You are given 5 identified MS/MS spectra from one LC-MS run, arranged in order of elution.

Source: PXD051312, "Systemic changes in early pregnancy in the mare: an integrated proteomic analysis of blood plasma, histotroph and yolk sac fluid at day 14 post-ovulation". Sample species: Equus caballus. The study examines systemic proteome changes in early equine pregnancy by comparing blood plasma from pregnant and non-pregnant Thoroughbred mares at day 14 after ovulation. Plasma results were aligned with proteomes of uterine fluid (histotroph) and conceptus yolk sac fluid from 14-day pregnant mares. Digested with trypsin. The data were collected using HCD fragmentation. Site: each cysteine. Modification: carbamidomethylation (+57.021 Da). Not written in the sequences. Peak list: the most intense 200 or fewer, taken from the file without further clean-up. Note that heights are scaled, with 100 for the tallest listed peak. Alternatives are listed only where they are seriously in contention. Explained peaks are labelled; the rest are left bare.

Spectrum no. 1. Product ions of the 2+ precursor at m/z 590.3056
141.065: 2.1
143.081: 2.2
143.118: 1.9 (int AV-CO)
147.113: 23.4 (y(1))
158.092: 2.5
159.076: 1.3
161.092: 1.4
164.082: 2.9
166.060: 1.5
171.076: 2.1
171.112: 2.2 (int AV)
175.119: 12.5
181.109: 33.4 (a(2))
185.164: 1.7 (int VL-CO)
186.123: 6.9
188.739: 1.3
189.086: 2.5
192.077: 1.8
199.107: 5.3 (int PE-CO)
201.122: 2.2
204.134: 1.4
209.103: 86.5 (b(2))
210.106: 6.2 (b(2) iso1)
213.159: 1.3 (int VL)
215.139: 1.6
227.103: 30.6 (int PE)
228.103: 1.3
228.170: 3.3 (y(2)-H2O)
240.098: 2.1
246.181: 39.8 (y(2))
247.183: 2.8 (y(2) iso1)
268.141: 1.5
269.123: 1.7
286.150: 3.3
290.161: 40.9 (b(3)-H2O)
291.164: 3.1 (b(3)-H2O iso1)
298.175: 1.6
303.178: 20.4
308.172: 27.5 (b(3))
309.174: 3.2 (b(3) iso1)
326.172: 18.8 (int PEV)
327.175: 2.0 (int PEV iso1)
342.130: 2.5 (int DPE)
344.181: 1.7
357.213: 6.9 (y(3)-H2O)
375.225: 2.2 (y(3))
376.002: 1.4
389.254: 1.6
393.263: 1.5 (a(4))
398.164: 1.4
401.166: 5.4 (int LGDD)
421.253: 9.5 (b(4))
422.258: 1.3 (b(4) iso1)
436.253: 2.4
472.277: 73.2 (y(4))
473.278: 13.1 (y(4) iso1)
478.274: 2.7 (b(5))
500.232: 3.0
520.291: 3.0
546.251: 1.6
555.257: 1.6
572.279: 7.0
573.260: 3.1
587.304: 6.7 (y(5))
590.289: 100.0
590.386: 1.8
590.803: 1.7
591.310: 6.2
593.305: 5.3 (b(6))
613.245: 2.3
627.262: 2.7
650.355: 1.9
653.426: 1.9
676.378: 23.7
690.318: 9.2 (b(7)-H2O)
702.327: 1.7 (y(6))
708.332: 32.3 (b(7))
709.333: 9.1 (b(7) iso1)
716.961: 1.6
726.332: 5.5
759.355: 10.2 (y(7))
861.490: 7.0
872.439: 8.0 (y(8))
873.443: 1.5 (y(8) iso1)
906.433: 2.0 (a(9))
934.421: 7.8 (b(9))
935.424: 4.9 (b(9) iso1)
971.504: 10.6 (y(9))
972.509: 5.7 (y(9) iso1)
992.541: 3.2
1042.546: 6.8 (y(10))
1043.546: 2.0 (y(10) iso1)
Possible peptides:
#1 HAVLGDDPEVK (prob. 99%)
Molecular formula: C51H82N14O18 | Calculated mass: 1178.5932 Da | Organism: Equus caballus

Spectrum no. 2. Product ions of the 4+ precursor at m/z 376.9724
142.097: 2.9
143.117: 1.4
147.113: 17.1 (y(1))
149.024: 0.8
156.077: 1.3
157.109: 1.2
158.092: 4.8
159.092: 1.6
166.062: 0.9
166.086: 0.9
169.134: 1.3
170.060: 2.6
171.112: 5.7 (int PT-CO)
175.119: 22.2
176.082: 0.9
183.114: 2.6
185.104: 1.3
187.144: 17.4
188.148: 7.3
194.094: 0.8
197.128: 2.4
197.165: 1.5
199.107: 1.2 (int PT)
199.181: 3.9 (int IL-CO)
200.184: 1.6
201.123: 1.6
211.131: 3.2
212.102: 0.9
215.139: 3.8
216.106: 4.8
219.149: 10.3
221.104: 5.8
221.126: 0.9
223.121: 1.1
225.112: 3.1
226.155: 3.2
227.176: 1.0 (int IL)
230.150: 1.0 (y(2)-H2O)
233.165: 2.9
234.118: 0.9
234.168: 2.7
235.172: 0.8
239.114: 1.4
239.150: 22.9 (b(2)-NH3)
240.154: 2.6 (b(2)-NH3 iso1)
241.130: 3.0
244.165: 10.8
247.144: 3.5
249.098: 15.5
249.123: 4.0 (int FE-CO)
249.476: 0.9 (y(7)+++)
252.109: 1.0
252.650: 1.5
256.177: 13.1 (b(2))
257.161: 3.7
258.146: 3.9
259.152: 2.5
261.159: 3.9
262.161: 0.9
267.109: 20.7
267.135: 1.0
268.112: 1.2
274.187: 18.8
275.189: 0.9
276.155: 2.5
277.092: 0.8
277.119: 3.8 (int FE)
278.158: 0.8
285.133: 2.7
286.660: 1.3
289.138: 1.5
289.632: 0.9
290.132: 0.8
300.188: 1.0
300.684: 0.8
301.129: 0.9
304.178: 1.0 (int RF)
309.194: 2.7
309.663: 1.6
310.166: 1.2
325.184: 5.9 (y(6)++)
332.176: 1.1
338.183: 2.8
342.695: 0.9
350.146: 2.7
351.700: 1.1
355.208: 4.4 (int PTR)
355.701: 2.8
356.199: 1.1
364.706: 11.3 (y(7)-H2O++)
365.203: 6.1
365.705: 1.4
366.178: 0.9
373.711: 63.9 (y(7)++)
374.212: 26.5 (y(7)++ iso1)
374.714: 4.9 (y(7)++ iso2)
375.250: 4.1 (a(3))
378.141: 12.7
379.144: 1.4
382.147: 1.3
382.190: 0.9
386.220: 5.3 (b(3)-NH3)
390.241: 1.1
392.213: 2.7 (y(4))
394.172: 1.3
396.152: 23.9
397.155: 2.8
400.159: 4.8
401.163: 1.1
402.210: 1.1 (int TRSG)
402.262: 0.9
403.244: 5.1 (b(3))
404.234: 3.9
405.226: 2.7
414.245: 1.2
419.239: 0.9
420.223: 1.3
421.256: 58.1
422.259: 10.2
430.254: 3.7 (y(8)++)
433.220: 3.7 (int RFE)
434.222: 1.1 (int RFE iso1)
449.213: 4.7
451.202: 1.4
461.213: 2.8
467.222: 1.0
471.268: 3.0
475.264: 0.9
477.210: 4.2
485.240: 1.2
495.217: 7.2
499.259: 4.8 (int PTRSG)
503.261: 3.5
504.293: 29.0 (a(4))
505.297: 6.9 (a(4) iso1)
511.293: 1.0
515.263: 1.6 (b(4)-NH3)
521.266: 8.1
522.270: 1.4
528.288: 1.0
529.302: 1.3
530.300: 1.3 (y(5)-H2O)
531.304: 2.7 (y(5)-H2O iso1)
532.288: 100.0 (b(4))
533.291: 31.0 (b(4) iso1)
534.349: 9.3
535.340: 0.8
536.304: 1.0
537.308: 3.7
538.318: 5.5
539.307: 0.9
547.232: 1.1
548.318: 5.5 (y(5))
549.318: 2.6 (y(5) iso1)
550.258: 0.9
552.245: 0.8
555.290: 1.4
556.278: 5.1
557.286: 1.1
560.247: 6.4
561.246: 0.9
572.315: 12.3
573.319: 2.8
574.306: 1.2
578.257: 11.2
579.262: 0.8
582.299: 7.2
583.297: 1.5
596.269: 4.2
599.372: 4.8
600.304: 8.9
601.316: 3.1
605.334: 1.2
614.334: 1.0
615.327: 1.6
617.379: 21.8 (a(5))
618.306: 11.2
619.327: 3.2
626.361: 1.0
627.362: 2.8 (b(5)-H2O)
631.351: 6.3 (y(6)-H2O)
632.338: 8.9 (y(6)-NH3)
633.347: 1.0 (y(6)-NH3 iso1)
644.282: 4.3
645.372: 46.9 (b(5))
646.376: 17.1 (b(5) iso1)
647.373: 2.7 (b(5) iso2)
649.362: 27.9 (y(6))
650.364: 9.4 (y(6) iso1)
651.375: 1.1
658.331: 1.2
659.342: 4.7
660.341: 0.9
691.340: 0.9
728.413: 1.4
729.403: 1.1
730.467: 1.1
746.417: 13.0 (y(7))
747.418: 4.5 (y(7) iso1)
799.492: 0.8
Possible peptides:
#1 VRFEILPTRSGTK picked at isotope +1 (prob. 99%)
Molecular formula: C67H114N20O19 | Calculated mass: 1502.8569 Da | Organism: Equus caballus

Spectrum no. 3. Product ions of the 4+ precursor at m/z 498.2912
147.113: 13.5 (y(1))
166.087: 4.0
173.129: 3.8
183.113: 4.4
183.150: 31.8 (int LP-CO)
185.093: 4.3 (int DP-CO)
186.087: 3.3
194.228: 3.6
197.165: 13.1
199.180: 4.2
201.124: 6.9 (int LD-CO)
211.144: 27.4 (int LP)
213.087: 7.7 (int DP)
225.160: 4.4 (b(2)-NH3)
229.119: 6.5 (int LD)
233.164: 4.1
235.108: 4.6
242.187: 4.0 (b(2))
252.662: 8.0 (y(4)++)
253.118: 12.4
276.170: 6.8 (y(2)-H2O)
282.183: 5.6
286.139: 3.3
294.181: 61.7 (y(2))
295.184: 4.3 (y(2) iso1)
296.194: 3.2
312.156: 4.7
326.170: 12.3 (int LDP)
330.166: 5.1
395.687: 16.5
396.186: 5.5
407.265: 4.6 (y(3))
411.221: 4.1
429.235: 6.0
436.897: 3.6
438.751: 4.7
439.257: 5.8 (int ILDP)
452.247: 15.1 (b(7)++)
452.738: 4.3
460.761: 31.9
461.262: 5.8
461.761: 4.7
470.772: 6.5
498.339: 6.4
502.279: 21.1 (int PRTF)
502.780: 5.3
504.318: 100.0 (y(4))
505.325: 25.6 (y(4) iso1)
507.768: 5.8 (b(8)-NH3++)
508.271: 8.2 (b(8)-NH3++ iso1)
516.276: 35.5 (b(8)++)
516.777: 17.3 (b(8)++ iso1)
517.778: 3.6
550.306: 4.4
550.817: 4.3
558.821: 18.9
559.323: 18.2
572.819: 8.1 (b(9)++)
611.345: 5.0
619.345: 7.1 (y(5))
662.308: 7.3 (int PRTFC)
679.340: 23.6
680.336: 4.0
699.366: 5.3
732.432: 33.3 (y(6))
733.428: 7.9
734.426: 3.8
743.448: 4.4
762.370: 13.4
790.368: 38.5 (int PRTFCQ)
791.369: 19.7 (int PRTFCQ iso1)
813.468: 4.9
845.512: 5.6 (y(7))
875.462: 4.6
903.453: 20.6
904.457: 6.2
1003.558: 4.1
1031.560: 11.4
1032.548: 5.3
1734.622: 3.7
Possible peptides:
#1 KLPRTFCQLILDPIFK picked at isotope +1 (prob. 99%)
Molecular formula: C94H153N23O22S | Calculated mass: 1988.1281 Da | Organism: Equus caballus

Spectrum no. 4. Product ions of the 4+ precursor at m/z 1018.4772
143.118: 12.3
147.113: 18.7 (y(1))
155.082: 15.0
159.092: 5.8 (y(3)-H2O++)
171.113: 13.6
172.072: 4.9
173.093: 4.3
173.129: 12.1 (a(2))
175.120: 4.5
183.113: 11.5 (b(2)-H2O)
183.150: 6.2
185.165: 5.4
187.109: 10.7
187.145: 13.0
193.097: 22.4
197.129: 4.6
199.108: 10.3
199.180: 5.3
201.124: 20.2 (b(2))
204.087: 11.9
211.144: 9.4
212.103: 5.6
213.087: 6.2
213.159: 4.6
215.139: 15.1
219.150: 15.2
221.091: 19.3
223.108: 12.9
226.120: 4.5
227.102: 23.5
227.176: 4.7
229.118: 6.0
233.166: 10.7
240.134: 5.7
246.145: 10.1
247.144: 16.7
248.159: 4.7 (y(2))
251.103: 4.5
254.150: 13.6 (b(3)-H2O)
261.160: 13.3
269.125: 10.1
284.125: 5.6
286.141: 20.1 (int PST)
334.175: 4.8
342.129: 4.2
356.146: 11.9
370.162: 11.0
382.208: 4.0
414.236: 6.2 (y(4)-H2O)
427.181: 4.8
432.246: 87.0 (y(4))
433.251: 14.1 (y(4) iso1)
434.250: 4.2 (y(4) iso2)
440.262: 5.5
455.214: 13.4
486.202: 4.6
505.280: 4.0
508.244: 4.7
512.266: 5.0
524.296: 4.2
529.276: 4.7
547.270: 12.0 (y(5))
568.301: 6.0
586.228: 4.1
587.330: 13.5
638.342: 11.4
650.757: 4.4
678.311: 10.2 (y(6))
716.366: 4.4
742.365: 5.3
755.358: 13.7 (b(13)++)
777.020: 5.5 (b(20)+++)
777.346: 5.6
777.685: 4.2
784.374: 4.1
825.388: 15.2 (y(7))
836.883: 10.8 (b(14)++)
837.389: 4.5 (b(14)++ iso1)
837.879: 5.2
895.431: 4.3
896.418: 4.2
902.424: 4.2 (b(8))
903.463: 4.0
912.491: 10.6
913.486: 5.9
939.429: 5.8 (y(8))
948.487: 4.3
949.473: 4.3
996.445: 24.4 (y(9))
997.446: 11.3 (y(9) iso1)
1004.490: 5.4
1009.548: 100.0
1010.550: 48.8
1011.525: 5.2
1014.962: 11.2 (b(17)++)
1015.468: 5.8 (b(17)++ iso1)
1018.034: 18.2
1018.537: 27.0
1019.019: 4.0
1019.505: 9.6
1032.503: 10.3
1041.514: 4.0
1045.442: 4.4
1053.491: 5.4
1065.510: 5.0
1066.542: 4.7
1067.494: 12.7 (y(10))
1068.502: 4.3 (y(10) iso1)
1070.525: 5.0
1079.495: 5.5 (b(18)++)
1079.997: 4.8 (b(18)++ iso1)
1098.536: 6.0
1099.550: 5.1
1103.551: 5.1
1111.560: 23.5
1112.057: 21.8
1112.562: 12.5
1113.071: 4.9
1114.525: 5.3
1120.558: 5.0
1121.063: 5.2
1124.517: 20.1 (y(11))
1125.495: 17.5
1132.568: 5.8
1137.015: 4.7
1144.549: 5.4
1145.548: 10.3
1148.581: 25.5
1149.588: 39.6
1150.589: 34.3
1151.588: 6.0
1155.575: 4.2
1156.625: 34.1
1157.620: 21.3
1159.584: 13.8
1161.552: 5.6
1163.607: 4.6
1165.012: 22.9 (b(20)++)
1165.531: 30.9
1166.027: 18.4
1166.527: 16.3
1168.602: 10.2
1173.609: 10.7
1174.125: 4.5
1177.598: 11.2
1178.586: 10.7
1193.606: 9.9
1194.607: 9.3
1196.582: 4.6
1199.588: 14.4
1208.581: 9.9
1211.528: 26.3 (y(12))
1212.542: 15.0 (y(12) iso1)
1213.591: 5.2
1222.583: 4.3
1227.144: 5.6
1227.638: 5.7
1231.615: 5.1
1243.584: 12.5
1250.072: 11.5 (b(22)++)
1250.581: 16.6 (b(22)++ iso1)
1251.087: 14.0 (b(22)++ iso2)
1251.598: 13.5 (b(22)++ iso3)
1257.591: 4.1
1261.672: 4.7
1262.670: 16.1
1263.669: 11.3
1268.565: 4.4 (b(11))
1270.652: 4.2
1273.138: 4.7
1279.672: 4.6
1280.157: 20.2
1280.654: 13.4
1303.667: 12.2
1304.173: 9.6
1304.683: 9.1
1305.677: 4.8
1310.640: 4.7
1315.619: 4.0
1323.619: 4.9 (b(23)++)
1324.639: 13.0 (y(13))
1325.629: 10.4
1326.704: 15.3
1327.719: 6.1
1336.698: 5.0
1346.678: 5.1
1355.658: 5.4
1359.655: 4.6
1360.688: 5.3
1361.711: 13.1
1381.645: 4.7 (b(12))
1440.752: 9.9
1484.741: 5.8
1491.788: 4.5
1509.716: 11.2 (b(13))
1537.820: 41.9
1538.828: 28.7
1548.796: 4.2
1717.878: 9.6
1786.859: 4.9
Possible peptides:
#1 VTAYLCGHDHNLQYLQDENGIGFVLSGAGNFMDPSTK picked at isotope +2 (prob. 95%)
Molecular formula: C178H266N48O58S2 | Calculated mass: 4067.8782 Da | Organism: Equus caballus

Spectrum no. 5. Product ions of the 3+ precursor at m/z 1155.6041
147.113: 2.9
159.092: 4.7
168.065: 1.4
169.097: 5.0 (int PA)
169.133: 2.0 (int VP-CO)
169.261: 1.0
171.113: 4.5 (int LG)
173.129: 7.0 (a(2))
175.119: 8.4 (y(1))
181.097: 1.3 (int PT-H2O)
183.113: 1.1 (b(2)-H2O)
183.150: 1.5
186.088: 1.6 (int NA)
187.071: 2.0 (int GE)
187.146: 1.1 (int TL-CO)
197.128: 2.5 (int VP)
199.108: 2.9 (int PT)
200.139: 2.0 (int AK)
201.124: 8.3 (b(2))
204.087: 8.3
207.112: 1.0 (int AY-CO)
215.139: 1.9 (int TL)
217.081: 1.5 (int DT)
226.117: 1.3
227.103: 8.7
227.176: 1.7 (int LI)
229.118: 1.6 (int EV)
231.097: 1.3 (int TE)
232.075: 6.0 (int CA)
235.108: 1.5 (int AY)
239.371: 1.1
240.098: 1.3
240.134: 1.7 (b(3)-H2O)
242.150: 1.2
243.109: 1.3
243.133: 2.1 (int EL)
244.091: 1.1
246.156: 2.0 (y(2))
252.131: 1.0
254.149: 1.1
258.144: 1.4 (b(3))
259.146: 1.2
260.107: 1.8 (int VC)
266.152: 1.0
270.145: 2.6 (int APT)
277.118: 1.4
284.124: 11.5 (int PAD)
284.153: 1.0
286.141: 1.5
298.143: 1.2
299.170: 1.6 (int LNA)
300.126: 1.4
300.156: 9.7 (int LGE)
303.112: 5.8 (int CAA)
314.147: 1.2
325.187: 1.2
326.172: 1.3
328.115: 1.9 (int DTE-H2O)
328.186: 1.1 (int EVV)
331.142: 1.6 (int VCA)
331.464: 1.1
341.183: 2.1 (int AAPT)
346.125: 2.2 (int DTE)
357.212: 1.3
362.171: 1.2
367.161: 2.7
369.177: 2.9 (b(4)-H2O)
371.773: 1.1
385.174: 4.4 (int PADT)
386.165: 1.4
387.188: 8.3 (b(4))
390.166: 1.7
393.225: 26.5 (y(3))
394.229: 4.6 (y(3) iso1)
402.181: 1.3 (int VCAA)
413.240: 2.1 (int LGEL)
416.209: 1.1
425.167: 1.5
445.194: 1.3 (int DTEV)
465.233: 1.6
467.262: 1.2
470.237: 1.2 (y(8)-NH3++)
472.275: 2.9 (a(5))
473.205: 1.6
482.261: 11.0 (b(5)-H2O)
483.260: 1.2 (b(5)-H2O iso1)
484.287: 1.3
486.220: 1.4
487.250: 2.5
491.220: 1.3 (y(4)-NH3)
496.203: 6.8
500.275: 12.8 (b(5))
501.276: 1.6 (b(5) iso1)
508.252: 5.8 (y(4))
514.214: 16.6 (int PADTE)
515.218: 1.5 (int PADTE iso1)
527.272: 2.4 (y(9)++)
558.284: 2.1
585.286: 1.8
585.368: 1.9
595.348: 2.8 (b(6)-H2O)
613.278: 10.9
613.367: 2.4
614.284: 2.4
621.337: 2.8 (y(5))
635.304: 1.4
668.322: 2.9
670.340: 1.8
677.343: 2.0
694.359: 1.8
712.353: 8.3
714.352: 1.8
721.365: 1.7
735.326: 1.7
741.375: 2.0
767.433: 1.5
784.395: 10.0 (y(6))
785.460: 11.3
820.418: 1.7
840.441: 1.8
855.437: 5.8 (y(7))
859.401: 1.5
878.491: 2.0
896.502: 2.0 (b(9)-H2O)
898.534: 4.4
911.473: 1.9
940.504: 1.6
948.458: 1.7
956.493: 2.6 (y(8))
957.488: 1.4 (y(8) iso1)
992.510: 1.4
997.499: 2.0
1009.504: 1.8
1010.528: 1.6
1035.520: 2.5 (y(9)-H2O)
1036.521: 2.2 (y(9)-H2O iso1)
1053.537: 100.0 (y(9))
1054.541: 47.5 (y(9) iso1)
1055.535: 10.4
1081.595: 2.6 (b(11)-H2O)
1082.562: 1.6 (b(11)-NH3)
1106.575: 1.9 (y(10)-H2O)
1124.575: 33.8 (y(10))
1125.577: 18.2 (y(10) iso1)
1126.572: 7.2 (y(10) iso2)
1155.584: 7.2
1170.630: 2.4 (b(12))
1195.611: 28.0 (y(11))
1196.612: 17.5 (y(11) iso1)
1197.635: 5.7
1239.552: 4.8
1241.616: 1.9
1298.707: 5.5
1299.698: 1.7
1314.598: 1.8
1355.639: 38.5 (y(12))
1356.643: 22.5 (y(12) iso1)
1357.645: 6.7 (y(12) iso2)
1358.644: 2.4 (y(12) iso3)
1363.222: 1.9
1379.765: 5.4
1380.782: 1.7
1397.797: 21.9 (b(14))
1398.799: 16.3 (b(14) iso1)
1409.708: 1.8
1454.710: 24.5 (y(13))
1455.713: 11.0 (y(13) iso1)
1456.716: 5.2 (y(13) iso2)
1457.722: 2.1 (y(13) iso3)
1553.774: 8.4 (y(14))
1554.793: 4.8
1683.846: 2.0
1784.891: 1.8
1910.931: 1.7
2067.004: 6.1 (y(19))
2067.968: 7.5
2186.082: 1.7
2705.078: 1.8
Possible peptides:
#1 SLGELISTLNAAKVPADTEVVCAAPTAYIDFAR picked at isotope +1 (prob. 99%)
Molecular formula: C153H247N39O50S | Calculated mass: 3462.7705 Da | Organism: Equus caballus